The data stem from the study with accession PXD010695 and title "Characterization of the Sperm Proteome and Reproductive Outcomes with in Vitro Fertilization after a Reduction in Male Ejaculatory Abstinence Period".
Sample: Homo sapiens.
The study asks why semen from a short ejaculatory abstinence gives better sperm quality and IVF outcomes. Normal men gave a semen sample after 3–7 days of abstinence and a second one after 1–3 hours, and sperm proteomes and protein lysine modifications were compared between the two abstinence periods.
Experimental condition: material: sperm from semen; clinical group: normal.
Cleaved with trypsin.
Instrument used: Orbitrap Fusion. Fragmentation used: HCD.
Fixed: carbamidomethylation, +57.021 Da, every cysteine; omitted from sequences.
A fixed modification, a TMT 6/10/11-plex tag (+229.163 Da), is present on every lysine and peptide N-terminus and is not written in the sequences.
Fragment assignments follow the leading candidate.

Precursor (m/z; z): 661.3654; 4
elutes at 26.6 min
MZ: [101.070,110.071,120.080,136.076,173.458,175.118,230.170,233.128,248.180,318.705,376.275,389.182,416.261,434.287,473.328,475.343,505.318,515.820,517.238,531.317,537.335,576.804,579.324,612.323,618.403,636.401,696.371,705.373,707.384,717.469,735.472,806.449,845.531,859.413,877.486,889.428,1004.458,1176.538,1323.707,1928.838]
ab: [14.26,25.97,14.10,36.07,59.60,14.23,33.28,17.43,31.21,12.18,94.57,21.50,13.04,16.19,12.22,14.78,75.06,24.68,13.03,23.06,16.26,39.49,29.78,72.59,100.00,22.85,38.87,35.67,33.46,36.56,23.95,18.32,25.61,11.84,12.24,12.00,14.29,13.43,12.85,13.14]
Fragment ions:
y1 +K	376.275
y2 +E	505.318
y3 +I	618.403
y4 +V	717.469
y5 +Q	845.531
b3 +LGH	537.335
b4 +V	636.401
b4 2+	318.705
b5 +V	735.472
b9 2+	576.804
b10 2+ +A	612.323
b12 2+ +VS	705.373
b12-H2O 2+	696.371
internal PYQ	389.182
internal PYQQ	517.238
Imm-Q	101.070
Imm-H	110.071
Imm-Y	136.076
intact tag	230.170
Candidate sequences:
#1 LGHVVMGNN(+0.98)AVSPYQQVIEK, 0.50
#2 LGHVVMGN(+0.98)NAVSPYQQVIEK, 0.45
Same sequence; the site is what is uncertain.
Source protein: Eukaryotic translation initiation factor 3 subunit E (EIF3E, P60228)
Position in protein: 388-407
Species: Homo sapiens
Precursor neutral mass: 2641.432 Da